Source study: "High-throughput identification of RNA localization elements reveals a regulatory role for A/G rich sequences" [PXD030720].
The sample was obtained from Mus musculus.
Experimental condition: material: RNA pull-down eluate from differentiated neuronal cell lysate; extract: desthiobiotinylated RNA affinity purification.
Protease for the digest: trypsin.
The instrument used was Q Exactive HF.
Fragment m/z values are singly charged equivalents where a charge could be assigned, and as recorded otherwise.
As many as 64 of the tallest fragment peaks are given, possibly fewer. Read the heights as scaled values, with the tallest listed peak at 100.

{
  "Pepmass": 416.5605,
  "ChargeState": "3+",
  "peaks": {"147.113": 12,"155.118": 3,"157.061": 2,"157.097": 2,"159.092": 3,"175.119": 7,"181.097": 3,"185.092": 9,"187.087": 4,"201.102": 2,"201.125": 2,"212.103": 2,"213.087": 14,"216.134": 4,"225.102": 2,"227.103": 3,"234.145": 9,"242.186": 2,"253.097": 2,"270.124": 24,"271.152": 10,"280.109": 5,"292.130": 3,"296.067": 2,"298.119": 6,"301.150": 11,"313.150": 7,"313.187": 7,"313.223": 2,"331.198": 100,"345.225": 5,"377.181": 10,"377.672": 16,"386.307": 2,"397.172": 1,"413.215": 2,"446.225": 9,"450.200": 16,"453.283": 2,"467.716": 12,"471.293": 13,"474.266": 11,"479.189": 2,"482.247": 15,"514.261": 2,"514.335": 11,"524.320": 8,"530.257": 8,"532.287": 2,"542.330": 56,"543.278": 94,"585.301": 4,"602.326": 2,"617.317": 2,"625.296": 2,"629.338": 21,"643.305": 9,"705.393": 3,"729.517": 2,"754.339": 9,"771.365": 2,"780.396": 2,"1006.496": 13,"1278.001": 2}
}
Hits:
1. KLASAAYPDPSK (prob. 0.99)
Mods: none; Theoretical neutral mass: 1246.6558 Da; Explained intensity: 58%; Bonds covered: 9 of 11; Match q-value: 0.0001; Species: Mus musculus; Neutral mass: 1246.660 Da; Residues the ladder does not order: K1-L2, S4-A5
Matched peaks: 147.113 y(1)+, 234.145 y(2)+, 331.198 y(3)+, 446.225 y(4)+, 543.278 y(5)+, 242.186 b(2)+, 313.223 b(3)+, 471.293 b(5)+, 542.330 b(6)+, 705.393 b(7)+, 216.134 y(2)-H2O+, 313.187 y(3)-H2O+, 157.097 y(3)-H2O++, 453.283 b(5)-H2O+, 524.320 b(6)-H2O+, 514.335 a(6)+, 185.092 int(PS), 213.087 int(PD), 301.150 int(ASAA), 397.172 int(PDPS)